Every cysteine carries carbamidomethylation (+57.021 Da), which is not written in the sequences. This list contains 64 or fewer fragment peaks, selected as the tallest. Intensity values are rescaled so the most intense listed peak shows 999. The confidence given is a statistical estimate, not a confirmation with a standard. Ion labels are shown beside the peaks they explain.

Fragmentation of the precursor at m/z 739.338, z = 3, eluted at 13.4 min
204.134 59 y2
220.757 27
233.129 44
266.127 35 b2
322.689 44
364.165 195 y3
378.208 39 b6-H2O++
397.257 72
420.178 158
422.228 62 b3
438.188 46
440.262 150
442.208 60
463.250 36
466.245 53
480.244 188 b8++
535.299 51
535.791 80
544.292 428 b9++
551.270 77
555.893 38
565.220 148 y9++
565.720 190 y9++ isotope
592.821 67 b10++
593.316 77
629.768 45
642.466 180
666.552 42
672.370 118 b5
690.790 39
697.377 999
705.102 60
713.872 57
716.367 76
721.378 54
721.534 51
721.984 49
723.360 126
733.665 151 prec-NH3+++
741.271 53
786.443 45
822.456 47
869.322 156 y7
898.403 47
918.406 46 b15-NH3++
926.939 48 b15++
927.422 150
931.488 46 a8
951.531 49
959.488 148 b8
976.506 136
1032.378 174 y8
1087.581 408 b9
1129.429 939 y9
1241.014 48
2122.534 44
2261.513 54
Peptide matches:
#1 HQRIHTGEKPYECSECGK: 0.80
#2 HQRLHTGEKPYECSECGK: 0.15
Leucine and isoleucine cannot be told apart here.
Precursor neutral mass: 2214.992 Da

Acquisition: Sample source (organism): Homo sapiens. The data were collected using HCD fragmentation.